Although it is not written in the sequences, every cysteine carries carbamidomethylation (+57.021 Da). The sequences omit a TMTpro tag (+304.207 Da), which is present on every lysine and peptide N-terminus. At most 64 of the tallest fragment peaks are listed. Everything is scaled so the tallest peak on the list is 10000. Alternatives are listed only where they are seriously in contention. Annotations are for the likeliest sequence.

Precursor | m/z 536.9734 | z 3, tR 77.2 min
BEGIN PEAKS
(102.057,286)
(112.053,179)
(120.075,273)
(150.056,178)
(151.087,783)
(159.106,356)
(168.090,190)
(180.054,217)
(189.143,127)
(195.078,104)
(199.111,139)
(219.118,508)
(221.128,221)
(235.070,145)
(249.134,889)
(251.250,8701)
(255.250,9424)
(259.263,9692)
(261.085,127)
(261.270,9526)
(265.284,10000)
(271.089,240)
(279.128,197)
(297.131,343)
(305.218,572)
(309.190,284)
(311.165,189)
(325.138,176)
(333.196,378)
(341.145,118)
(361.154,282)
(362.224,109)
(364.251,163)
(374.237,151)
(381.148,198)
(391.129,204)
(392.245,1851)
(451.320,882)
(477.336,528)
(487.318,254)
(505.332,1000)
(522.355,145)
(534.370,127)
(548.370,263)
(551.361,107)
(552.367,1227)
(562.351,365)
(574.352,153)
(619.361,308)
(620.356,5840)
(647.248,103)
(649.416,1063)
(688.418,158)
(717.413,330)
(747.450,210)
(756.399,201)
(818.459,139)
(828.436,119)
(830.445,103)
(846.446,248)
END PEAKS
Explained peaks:
451.320  y1 +K
552.367  y2 +T
649.416  y3 +P
392.245  b1 +S
505.332  b2 +L
620.356  b3 +D
717.413  b4 +P
846.446  b5 +E
487.318  b2-H2O
828.436  b5-H2O
364.251  a1
477.336  a2
818.459  a5
Matches:
- SLDPENPTK, very strong
Modifications: only the fixed ones
Calculated mass: 1607.9016 Da
Intensity explained: 19%
Bonds covered: 8 of 8
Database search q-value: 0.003
Cleavage: one end was not made by the enzyme

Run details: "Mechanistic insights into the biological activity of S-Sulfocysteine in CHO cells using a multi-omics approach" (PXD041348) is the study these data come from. Organism(s): Cricetulus griseus. Sample conditions: run type: fraction series; strain: CHO-K1 GS; material: cells; extract: tryptic peptides, high pH reversed-phase fraction; fraction: fraction 2. Enzyme used for proteolysis: trypsin. Instrument of acquisition: timsTOF Pro.